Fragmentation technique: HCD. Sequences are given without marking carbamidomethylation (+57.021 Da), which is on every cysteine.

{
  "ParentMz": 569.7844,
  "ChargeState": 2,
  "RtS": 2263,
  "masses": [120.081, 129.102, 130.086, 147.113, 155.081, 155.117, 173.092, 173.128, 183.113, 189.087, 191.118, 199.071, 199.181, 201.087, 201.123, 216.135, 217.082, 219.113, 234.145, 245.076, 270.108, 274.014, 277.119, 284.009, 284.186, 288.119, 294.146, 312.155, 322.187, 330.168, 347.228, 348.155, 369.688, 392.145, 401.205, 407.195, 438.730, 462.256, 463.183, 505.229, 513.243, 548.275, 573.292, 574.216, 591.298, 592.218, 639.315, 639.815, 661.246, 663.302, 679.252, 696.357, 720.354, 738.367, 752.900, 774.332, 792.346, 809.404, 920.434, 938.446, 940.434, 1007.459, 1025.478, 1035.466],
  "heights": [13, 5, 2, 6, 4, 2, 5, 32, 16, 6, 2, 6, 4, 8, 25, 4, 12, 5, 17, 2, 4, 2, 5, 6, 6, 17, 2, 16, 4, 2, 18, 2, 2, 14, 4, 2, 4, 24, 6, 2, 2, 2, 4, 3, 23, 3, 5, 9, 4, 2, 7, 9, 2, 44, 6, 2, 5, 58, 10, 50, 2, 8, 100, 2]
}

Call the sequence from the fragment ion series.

Since the precursor at m/z 569.7844 has charge 2+, its neutral mass is 1137.554 Da.

Starting from water plus a proton (19.018), the y series reads from the C-terminus:
y1 147.113: +128.095 = K
y2 234.145: +87.032 = S
y3 347.228: +113.083 = L/I
y4 462.256: +115.028 = D
y5 591.298: +129.042 = E
y6 738.367: +147.069 = F
y7 809.404: +71.037 = A
y8 938.446: +129.042 = E
y9 1025.478: +87.032 = S
MH+ minus the last y ion: 113.08 = L/I

b ions, from the N-terminus, starting at a proton (1.007):
b2 201.123: +200.116 = maybe L/I + S, or T + V; order not shown
b3 330.168: +129.045 = E
b4 401.205: +71.037 = A
b5 548.275: +147.070 = F
b7 792.346: +244.071 = maybe D + E, or M(+15.99) + P; order not shown
Taking water and the last b ion from MH+ leaves 328.20 = an unassigned stretch

The matched peptide is ISEAFEDLSK, calculated mass 1137.555 Da. Caveat: nothing in these steps tells L from I.

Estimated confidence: secure
What each peak is:
m/z 120.081: imm(F)
m/z 129.102: y1-H2O
m/z 130.086: y1-NH3
m/z 147.113: y1
m/z 173.092: internal EA-CO
m/z 173.128: a2
m/z 183.113: b2-H2O
m/z 189.087: internal SE-CO
m/z 191.118: internal AF-CO
m/z 199.071: internal SE-H2O
m/z 201.087: internal EA
m/z 201.123: b2
m/z 216.135: y2-H2O
m/z 217.082: internal SE
m/z 219.113: internal AF
m/z 234.145: y2
m/z 245.076: internal ED
m/z 270.108: internal SEA-H2O
m/z 277.119: internal FE
m/z 288.119: internal SEA
m/z 312.155: b3-H2O
m/z 330.168: b3
m/z 347.228: y3
m/z 348.155: internal EAF
m/z 369.688: y6++
m/z 392.145: internal FED
m/z 401.205: b4
m/z 462.256: y4
m/z 463.183: internal AFED
m/z 505.229: internal FEDL
m/z 513.243: y9++
m/z 548.275: b5
m/z 573.292: y5-H2O
m/z 591.298: y5
m/z 720.354: y6-H2O
m/z 738.367: y6
m/z 774.332: b7-H2O
m/z 792.346: b7
m/z 809.404: y7
m/z 920.434: y8-H2O
m/z 938.446: y8
m/z 1007.459: y9-H2O
m/z 1025.478: y9